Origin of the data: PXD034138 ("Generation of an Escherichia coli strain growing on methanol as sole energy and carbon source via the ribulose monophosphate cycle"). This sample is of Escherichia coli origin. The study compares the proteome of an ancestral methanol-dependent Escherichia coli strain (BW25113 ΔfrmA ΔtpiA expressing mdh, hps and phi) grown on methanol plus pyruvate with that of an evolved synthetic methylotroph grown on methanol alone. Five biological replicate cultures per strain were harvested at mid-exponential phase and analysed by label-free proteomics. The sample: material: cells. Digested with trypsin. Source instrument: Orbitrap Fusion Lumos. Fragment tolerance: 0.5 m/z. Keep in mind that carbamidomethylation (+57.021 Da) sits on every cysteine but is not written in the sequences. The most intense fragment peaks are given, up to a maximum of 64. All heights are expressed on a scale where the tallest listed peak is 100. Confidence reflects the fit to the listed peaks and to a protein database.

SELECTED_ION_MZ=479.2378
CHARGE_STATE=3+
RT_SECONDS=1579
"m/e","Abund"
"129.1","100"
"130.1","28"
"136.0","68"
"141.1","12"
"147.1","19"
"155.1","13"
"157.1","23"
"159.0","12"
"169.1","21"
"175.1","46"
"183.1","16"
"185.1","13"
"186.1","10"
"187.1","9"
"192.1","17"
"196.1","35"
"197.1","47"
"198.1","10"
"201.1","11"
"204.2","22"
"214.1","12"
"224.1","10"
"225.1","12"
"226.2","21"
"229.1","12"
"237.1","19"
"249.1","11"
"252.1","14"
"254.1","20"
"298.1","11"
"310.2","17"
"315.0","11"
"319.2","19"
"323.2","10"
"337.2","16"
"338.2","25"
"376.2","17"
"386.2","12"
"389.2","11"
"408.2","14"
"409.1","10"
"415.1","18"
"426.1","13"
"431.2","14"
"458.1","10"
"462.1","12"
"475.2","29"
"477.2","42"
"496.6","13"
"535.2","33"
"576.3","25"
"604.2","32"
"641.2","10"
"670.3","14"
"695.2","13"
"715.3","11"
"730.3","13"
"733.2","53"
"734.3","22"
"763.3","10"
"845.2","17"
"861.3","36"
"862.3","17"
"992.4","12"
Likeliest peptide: QLTTMKEEHYR, confident
Precursor error: -0.7 ppm; Matched intensity: 32%; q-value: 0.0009; Organism: Escherichia coli; Measured neutral mass: 1434.692 Da; Order not fixed by the main ion series: Q1-T4
Peak assignments: 175.1 (y1) | 338.2 (y2) | 475.2 (y3) | 604.2 (y4) | 733.2 (y5) | 861.3 (y6) | 431.2 (y6(2+)) | 992.4 (y7) | 496.6 (y7(2+)) | 157.1 (y1-H2O) | 224.1 (b2-H2O) | 225.1 (b2-NH3) | 214.1 (a2) | 136.0 (immonium Y) | 734.3 (y5 iso1) | 862.3 (y6 iso1)